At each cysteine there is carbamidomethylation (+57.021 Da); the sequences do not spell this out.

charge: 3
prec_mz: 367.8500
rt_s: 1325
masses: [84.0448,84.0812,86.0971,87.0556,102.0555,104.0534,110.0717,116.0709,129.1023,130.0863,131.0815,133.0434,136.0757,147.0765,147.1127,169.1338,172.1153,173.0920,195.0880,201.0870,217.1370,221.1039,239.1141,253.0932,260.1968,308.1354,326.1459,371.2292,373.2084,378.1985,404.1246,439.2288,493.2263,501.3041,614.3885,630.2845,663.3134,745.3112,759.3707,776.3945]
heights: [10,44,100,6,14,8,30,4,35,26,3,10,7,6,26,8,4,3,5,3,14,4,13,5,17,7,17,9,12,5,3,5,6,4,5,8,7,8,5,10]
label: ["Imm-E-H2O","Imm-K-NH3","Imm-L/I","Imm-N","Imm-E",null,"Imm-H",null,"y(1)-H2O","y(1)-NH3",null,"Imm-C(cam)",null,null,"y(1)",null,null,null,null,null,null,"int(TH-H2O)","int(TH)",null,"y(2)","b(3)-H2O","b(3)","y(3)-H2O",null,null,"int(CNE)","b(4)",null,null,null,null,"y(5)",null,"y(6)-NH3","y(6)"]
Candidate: STHICNELK
Confidence: very high
Next best: none close
Modified residues: only the fixed ones
Chemical formula: C45H76N14O16S
Precursor error: -0.2 ppm
Intensity explained: 77%
Cleavages seen: 4 of 8
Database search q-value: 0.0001
Protein match: RNA helicase (G4LXB6)
Probable co-eluting peptide: IMLDHDSSGK, charge 3, m/z 368.18; its peaks: y(4) 378.1985, y(5) 493.2263, y(6) 630.2845, y(7) 745.3112

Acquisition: The biological source of the sample is Schistosoma mansoni. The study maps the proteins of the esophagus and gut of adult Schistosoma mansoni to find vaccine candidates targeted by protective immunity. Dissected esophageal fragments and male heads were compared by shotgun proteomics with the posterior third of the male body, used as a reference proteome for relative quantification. Sample details: material: esophageal fragment; time: adult, 45 days after mouse infection. Proteolysis: trypsin.